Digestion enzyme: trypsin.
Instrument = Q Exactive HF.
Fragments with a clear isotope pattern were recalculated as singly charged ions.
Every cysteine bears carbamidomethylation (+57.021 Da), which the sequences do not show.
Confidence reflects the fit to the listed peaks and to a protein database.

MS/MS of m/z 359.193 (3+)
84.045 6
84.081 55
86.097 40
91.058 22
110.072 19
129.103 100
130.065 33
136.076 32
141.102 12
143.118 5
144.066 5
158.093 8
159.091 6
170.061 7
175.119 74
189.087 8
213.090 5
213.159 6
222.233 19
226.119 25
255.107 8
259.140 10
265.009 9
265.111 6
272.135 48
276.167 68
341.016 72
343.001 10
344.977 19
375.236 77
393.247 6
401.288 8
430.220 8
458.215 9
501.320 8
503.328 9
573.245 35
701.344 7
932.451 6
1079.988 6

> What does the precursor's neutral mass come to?
That works out to 1074.557 Da: (m/z − 1.00728) × 3.

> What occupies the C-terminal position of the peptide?
It is arginine (R).

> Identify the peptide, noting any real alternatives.
RDWDKVTR
Certainty: secure, 99%

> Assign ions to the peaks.
imm. K-NH3 = 84.081 | y1-NH3+ = 158.093 | imm. W = 159.091 | y1+ = 175.119 | b2-NH3+ = 255.107 | y2-NH3+ = 259.140 | b2+ = 272.135 | y2+ = 276.167 | y3+ = 375.236 | a3+ = 430.220 | b3+ = 458.215 | y4+ = 503.328 | b4+ = 573.245 | b5+ = 701.344

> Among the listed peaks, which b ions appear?
b2, b3, b4 and b5.

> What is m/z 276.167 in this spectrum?
m/z 276.167, ion y2+, the last 2 residues (TR), charge 1+.

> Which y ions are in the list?
y1, y2, y3 and y4.